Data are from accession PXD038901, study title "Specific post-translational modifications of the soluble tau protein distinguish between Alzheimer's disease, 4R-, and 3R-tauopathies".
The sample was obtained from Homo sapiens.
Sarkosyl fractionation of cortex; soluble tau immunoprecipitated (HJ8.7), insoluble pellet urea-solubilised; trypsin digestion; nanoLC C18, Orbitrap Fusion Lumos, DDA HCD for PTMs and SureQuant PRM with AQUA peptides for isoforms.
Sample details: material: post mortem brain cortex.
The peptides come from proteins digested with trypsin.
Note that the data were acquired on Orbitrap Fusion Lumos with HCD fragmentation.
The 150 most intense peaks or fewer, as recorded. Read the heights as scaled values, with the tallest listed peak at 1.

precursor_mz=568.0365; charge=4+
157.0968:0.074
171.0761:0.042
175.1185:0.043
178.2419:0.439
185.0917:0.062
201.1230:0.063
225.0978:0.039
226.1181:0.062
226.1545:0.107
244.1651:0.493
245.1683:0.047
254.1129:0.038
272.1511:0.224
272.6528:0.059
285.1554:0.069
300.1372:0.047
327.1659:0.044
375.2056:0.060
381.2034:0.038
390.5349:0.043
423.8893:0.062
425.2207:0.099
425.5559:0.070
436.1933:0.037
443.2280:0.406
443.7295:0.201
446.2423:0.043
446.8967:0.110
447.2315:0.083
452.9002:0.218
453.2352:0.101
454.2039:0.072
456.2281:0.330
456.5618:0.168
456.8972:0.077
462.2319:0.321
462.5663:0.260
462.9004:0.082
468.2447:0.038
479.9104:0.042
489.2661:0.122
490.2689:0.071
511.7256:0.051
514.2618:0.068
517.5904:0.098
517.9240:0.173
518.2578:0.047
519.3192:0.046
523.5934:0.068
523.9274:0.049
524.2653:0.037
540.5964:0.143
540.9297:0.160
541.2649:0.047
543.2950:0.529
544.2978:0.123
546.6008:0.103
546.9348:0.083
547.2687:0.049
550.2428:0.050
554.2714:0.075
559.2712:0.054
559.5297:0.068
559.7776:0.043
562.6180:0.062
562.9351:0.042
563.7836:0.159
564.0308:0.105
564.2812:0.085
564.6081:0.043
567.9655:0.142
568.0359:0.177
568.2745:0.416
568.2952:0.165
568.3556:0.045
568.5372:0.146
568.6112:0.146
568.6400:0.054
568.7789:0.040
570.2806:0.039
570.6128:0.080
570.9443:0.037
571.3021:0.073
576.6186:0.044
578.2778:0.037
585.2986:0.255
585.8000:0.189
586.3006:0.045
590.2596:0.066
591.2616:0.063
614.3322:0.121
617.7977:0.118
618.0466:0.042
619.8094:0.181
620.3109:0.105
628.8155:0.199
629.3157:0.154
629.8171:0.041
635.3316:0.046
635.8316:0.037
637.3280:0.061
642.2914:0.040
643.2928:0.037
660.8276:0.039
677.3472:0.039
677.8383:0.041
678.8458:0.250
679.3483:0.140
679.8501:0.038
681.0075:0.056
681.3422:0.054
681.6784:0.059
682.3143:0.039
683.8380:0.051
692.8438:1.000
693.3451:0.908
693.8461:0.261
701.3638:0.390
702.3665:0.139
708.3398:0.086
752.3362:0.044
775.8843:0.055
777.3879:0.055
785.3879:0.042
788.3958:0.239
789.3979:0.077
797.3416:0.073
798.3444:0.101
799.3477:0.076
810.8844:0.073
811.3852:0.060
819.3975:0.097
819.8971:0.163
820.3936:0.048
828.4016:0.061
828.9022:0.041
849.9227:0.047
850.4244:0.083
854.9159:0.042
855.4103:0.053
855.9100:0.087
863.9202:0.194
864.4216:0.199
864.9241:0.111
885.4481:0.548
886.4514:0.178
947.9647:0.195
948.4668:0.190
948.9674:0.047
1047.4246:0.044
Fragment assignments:
  244.1651 y2
  375.2056 y3
  446.2423 y4
  543.2950 y5
  272.1511 y5++
  614.3322 y6
  701.3638 y7
  788.3958 y8
  885.4481 y9
  443.2280 y9++
  681.0075 y19+++
  708.3398 b6
  468.2447 b8++
  585.2986 b10++
  390.5349 b10+++
  628.8155 b11++
  692.8438 b12++
  462.2319 b12+++
  523.5934 b14+++
  828.4016 b15++
  863.9202 b16++
  947.9647 b18++
  226.1545 y2-H2O
  619.8094 b11-H2O++
  683.8380 b12-H2O++
  775.8843 b14-H2O++
  819.3975 b15-H2O++
  854.9159 b16-H2O++
  855.4103 b16-NH3++
  201.1230 a2
  563.7836 prec-NH3++++
  568.0359 prec++++
  157.0968 internal-PS-CO
  185.0917 internal-PS
  225.0978 internal-HS
  226.1181 internal-QP
  300.1372 internal-PAM
  327.1659 internal-SAPA
  245.1683 y2 iso1
  272.6528 y5++ iso1
  443.7295 y9++ iso1
  462.5663 b12+++ iso1
  462.9004 b12+++ iso2
  523.9274 b14+++ iso1
  524.2653 b14+++ iso2
  544.2978 y5 iso1
  564.0308 prec-NH3++++ iso1
  564.2812 prec-NH3++++ iso2
  585.8000 b10++ iso1
  586.3006 b10++ iso2
  620.3109 b11-H2O++ iso1
  629.3157 b11++ iso1
  629.8171 b11++ iso2
  681.3422 y19+++ iso1
  681.6784 y19+++ iso2
  693.3451 b12++ iso1
  693.8461 b12++ iso2
  702.3665 y7 iso1
  789.3979 y8 iso1
  819.8971 b15-H2O++ iso1
  820.3936 b15-H2O++ iso2
  828.9022 b15++ iso1
  855.9100 b16-NH3++ iso1
  864.4216 b16++ iso1
  864.9241 b16++ iso2
  886.4514 y9 iso1
  948.4668 b18++ iso1
  948.9674 b18++ iso2
Sequence: DLGRHEARPHSQPSSAPAMPK
Confidence: almost certain, 99%
Modifications: none
Chemical formula: C95H153N33O30S
Calculated mass: 2268.1182 Da
Precursor mass error: -0.6 ppm
Share of listed intensity explained: 61%
Cleavages seen: 13 of 20
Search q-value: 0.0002
Protein match: Protein bassoon (BSN, Q9UPA5)
Observed mass: 2268.117 Da